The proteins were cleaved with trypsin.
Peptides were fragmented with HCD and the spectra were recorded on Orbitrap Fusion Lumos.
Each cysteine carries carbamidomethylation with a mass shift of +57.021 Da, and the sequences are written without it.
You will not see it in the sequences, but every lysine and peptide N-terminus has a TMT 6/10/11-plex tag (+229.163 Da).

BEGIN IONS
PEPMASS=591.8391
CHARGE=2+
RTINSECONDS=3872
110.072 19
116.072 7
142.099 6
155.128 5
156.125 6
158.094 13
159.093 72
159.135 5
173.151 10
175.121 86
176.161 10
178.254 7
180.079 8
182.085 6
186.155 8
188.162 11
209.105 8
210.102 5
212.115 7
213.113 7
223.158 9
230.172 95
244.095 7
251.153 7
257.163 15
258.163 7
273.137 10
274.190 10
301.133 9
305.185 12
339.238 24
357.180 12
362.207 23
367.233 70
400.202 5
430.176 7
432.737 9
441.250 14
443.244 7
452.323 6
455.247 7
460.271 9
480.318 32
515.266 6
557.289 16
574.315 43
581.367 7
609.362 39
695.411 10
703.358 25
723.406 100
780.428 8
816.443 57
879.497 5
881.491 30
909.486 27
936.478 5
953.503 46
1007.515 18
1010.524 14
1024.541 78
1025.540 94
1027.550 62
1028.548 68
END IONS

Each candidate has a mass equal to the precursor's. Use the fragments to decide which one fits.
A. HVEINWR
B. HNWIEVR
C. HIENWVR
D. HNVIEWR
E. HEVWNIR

Answer: C

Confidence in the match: 99%
Annotated peaks:
y1: 175.121
y2: 274.190
y3: 460.271
y4: 574.315
y5: 703.358
y6: 816.443
b1: 367.233
b2: 480.318
b3: 609.362
b4: 723.406
b4^2: 362.207
b5: 909.486
b5^2: 455.247
y1-NH3: 158.094
y2-NH3: 257.163
y3-NH3: 443.244
y4-NH3: 557.289
a1: 339.238
a2: 452.323
a3: 581.367
a4: 695.411
a5: 881.491
internal EN: 244.095
internal NW-CO: 273.137
internal NW: 301.133
internal IEN: 357.180
internal NWV: 400.202
internal ENW: 430.176
immonium H: 110.072
immonium W: 159.093
whole tag: 230.172